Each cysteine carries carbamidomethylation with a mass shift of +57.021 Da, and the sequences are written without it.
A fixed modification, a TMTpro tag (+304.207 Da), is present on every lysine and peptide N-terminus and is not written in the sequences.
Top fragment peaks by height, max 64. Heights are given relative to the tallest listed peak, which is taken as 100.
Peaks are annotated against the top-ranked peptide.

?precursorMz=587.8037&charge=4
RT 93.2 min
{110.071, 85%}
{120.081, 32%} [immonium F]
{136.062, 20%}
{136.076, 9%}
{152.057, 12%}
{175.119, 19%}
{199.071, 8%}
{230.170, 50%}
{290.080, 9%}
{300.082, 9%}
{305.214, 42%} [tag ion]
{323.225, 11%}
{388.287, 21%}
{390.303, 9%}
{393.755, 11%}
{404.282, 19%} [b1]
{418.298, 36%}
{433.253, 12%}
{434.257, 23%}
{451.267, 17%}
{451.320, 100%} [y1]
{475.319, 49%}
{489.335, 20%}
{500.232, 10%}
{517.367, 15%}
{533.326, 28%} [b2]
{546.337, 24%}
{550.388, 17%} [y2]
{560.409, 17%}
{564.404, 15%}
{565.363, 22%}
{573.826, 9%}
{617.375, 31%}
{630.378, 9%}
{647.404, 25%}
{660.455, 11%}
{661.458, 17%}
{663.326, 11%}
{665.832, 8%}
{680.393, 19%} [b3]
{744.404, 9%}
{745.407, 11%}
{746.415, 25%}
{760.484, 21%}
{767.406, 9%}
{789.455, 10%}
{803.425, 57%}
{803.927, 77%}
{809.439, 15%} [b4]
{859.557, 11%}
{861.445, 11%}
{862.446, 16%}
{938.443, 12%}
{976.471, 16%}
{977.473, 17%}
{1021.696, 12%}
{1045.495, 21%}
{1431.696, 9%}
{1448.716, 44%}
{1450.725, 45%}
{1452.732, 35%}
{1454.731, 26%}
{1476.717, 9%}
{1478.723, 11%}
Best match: VEFECEVSEEGAQVK
Probability: 0.90
Modified residues: only the fixed ones; Molecular formula: C89[13C]14H164N20[15N]4O35S; Mass error: -0.2 ppm; Bond coverage: 6 of 14; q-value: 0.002; Source protein: Myosin-binding protein C, cardiac-type (MYBPC3, Q14896); Precursor neutral mass: 2347.186 Da; Stretches of unproven order: C5-Q13

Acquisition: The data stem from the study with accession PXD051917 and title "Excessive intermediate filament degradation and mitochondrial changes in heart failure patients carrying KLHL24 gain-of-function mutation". The origin of the sample is Homo sapiens. Proteins were subjected to digestion with trypsin. Spectra from Orbitrap Exploris 480, fragmentation method HCD.